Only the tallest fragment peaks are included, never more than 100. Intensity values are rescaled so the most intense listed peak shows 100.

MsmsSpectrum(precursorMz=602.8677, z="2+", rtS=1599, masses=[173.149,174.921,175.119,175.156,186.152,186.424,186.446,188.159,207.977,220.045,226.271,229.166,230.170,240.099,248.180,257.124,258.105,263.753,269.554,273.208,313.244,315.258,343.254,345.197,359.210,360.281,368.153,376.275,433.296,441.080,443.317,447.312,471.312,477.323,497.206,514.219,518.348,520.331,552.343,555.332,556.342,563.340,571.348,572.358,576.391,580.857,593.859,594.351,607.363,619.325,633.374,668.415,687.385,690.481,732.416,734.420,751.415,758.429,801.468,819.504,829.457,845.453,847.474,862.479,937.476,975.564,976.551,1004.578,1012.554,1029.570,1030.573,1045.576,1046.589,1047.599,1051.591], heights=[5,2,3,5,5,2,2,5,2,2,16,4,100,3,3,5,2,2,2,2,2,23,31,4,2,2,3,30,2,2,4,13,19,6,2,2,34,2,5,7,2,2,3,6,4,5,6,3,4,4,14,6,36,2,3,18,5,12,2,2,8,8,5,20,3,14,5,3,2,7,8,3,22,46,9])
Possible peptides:
#1 (tmt)-LQTDAAK(tmt)	99%
Mass error: -1.7 ppm | Explained intensity: 59% | Cleavages seen: 6 of 6 | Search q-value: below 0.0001 | From protein: Nesprin-1 (SYNE1, Q8NF91) | Order not shown by the fragments: none
Identified fragments:
y1: 376.275
y2: 447.312
y3: 518.348
y4: 633.374
y5: 734.420
y6: 862.479
b1: 343.254
b2: 471.312
b3: 572.358
b4: 687.385
b5: 758.429
b6: 829.457
y6-17: 845.453
b3-17: 555.332
a1: 315.258
a2: 443.317
a6: 801.468
parent-18^2: 593.859
parent-17^2: 594.351
internal DAA: 258.105
intact tag: 230.170

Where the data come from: The sample was taken from Homo sapiens. The digestion used trypsin. How were the spectra acquired? On Orbitrap Fusion, using HCD.